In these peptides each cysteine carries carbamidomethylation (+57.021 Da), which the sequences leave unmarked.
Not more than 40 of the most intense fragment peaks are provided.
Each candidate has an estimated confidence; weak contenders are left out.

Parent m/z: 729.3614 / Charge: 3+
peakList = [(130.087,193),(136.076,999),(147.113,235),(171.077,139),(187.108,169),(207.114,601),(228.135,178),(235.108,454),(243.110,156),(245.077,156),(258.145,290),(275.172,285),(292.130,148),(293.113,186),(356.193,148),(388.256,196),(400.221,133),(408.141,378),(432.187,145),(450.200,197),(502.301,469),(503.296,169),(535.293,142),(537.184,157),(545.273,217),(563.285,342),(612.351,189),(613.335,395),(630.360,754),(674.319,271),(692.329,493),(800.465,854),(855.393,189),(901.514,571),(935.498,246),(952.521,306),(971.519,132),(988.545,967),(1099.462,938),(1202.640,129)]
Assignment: YAGSALQ[+0.9840]YEDVSTAVQNLQK
Probability: 99%
PTMs: deamidation on Q7
Chemical formula: C95H148N24O35
Calculated monoisotopic mass: 2185.0539 Da
Precursor mass error: +3.9 ppm
Share of listed intensity explained: 92%
Cleavages seen: 16 of 19
Identified fragments: 130.09 is y1-NH3; 136.08 is Y immonium; 147.11 is y1; 187.11 is int(VS); 207.11 is a2; 228.14 is int(VQ); 235.11 is b2; 243.11 is int(QN); 245.08 is int(ED); 258.15 is y2-NH3; 275.17 is y2; 292.13 is b3; 293.11 is int(Q[+0.9840]Y); 356.19 is int(QNL); 388.26 is y3; 400.22 is int(TAVQ); 408.14 is int(YED); 432.19 is b5-H2O; 450.20 is b5; 502.30 is y4; 535.29 is a6; 537.18 is int(Q[+0.9840]YED); 545.27 is b6-H2O; 563.29 is b6; 613.34 is y5-NH3; 630.36 is y5; 674.32 is b7-H2O; 692.33 is b7; 800.47 is y7; 855.39 is b8; 901.51 is y8; 971.52 is y9-NH3; 988.55 is y9; 1099.46 is b10; 1202.64 is y11

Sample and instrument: The sample was sourced from Homo sapiens. Proteolysis: trypsin. For these spectra the fragmentation method was HCD.